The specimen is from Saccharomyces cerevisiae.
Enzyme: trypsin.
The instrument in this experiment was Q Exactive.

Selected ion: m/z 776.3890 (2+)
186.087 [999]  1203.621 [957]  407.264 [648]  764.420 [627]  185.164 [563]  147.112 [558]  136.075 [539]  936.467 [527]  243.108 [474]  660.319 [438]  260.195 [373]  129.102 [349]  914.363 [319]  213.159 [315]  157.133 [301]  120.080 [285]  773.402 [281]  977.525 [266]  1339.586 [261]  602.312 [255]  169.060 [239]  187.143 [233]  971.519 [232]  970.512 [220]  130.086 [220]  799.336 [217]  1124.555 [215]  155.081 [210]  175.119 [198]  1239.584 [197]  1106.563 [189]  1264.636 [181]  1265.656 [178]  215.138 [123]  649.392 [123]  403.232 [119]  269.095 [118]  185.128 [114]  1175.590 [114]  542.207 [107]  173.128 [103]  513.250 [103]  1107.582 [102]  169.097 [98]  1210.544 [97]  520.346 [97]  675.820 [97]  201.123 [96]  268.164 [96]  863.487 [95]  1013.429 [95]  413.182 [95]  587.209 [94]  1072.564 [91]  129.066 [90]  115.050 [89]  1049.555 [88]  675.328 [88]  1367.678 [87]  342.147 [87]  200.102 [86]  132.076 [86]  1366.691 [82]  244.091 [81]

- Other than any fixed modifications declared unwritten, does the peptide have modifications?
  Yes, specifically oxidation on M5.

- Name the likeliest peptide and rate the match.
  - LAQDM[Oxidation]NVDEIFLK (confident)

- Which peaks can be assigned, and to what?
  120.080 = Imm-F, 129.102 = y_1-H2O, 130.086 = y_1-NH3, 147.112 = y_1, 157.133 = a_2, 185.128 = b_2, 260.195 = y_2, 407.264 = y_3, 520.346 = y_4, 649.392 = y_5, 675.328 = y_11-H2O 2+, 675.820 = y_11-NH3 2+, 764.420 = y_6, 863.487 = y_7, 977.525 = y_8, 1106.563 = y_9-H2O, 1124.555 = y_9, 1175.590 = y_10-CH4SO, 1239.584 = y_10

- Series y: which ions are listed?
  y1, y2, y3, y4, y5, y6, y7, y8, y9 and y10.

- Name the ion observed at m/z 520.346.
  The peak at m/z 520.346 is assigned to y_4, which represents the last 4 residues (IFLK), charge 1+.

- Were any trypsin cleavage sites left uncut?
  No site was missed.

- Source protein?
  Transcriptional regulator MET31 (MET31, Q03081), residues 3 to 15.